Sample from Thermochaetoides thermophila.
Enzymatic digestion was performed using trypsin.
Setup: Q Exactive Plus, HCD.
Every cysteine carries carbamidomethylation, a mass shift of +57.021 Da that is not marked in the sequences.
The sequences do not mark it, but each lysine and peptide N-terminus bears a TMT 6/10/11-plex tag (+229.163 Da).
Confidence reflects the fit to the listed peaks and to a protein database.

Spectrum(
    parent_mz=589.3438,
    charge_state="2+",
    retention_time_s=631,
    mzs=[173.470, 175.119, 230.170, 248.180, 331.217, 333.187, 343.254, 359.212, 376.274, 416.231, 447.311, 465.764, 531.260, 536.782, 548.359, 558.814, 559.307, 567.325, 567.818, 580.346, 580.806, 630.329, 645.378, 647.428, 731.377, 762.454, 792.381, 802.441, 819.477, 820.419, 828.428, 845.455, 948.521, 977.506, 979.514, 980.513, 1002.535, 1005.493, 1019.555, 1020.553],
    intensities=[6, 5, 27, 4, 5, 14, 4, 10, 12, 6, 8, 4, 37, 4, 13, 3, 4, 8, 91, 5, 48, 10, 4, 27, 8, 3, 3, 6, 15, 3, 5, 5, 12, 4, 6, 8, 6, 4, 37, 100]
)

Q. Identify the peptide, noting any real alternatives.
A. {"EGDVTAK": "firm"}

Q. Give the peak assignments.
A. 531.26 [b3], 230.17 [intact tag], 647.43 [y4], 819.48 [y6], 548.36 [y3], 376.27 [y1], 359.21 [b1], 630.33 [b4], 447.31 [y2], 731.38 [b5], 416.23 [b2], 802.44 [y6-NH3], 331.22 [a1], 762.45 [y5]

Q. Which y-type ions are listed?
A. y1, y2, y3, y4, y5 and y6.

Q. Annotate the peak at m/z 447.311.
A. Peak at m/z 447.311, assigned y2: the last 2 residues (AK), charge 1+.

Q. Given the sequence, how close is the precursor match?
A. Taking 589.3451 as the calculated m/z, the error equals -2.2 ppm.

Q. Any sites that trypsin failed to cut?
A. No.